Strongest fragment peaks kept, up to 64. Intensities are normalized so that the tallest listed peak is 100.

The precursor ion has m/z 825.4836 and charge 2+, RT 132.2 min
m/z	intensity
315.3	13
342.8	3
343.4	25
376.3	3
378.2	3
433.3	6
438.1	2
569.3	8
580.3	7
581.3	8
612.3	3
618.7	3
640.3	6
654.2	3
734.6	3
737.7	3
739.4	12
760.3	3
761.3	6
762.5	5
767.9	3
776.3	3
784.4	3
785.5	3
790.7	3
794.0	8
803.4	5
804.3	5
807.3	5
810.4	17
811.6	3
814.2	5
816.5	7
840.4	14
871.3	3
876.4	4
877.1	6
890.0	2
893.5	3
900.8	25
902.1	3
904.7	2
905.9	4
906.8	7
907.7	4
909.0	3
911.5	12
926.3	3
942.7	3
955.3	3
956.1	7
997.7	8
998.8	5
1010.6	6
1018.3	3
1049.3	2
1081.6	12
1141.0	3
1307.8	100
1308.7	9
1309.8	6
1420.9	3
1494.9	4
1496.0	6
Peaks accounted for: 840.4 [y7], 911.5 [y8 +A], 1010.6 [y9 +V], 1081.6 [y10 +A], 1307.8 [y12 +PE], 343.4 [b1 +[TMT6plex]-L], 569.3 [b3 +PE], 640.3 [b4 +A], 739.4 [b5 +V], 810.4 [b6 +A], 893.5 [y8-H2O], 315.3 [a1], 612.3 [a4], 816.5 [p-H2O²⁺], 1308.7 [y12 13C]
Plausible peptides: {"[TMT6plex]-LPEAVAPWATLPR": 0.99}
Formula: C75[13C]4H125N18[15N]O19; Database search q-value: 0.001; Precursor neutral mass: 1648.953 Da

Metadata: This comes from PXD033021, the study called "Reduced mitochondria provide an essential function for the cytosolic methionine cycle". Organism(s): Paratrimastix pyriformis. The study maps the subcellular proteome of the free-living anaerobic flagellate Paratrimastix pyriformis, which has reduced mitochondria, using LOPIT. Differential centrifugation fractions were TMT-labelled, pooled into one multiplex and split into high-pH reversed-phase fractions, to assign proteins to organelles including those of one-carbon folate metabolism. Conditions of this sample: material: cells; tmt channels: differential centrifugation subcellular fractions (LOPIT). Proteolysis: trypsin. Mass spectrometer: Orbitrap Fusion. Fragmentation method: CID. Fragments were measured at unit resolution, so match them within 0.5 m/z.